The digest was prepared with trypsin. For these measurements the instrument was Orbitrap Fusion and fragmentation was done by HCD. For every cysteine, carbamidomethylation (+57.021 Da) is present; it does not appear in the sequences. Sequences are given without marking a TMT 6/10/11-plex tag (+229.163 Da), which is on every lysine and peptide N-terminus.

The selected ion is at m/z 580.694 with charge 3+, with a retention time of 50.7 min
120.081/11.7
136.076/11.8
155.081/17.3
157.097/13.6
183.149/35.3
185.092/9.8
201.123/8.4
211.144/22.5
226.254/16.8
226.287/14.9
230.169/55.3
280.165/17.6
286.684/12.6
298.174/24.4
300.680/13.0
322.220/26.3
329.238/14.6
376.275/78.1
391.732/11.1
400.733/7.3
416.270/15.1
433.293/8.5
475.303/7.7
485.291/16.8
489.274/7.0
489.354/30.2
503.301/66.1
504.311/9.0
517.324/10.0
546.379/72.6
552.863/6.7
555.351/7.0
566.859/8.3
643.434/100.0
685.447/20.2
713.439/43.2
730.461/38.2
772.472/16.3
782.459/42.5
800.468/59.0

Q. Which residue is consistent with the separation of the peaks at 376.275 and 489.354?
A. A residue mass of 113.084, that of leucine or isoleucine (L/I), matches the observed gap of 113.079.

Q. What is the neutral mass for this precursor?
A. Result 1739.060 Da; calc: (m/z − 1.00728) × 3.

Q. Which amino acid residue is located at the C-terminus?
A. Lysine (K).

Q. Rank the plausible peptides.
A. VSSPLSPLSPGIK
Confidence: 99%

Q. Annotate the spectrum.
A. 155.081 (int PG) | 157.097 (int SP-CO) | 183.149 (int PL-CO) | 185.092 (int SP) | 201.123 (int LS) | 211.144 (int PL) | 230.169 (tag ion) | 280.165 (int SPL-H2O) | 298.174 (int SPL) | 322.220 (y(4)^2) | 329.238 (b(1)) | 376.275 (y(1)) | 416.270 (b(2)) | 475.303 (a(3)) | 485.291 (b(3)-H2O) | 489.354 (y(2)) | 503.301 (b(3)) | 546.379 (y(3)) | 643.434 (y(4)) | 685.447 (a(5)) | 713.439 (b(5)) | 730.461 (y(5)) | 772.472 (a(6)) | 782.459 (b(6)-H2O) | 800.468 (b(6))

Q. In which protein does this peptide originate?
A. CTTNBP2 N-terminal-like protein (CTTNBP2NL, Q9P2B4), residues 555 to 567.

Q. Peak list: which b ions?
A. b1, b2, b3, b5 and b6.

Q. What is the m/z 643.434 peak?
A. That peak, m/z 643.434, is y(4): the last 4 residues (PGIK), charge 1+.

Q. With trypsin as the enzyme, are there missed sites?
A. The peptide contains none.